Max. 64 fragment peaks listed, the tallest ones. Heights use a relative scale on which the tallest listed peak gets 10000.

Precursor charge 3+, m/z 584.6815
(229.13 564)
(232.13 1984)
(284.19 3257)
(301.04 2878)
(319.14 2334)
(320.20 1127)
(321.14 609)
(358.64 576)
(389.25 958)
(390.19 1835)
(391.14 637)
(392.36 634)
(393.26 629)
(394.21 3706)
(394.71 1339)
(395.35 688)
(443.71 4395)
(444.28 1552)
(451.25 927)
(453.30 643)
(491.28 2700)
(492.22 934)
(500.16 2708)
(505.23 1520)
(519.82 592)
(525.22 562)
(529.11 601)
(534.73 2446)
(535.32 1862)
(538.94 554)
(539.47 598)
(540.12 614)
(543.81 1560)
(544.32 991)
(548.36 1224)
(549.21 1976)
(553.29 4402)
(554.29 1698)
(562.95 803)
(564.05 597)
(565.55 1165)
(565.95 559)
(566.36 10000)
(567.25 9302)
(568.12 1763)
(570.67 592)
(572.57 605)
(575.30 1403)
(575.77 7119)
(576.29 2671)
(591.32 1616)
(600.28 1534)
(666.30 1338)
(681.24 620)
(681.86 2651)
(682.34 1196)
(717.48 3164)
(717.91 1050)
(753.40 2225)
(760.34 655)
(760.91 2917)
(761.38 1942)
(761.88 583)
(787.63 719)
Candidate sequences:
  [+304.2071]-VAIQAVLSLYASGR [very likely, 90%]
Mods: a TMTpro tag on the N-terminus | Mass error: -2.2 ppm | Cleavages seen: 7 of 13 | Peptide ends: one end was not made by the enzyme | Residues whose order the peaks leave open: V1-A5, V6-L7, G13-R14
Marked peaks:
553.29	y5
394.21	b5++
717.48	b11++
760.91	b12++
491.28	b7-H2O++
681.86	b10++
319.14	y3
753.40	y7
232.13	y2
390.19	y4
554.29	y5 isotope
591.32	b9-H2O++
543.81	b8++
600.28	b9++
666.30	y6
787.63	b5
391.14	y4 isotope

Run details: The analysed material came from Homo sapiens. Ramos cells treated with competitors (50 µM, 3 h) then alkyne probes (10 µM, 1 h); lysate click-conjugated to biotin-azide, streptavidin-enriched, on-bead trypsin digest, TMT labelled, fractionated; C18 nanoLC, Orbitrap MS3-based TMT quantification. Recorded for this sample: strain: Ramos; material: cells; extract: streptavidin enrichment of probe-labelled proteins (protein-directed ABPP); method: TMT multiplex, MS3, Orbitrap; multiplexed conditions: DMSO or competitors FWG-1A, FWG-1B, FWG-2A, FWG-2B (50 µM, 3 h) followed by alkyne probes FWG-3A, FWG-3B, FWG-4A, FWG-4B (10 µM, 1 h); fraction: 04. Cleaved with trypsin. Ions fragmented via CID. Fragments were measured at unit resolution, so match them within 0.5 m/z.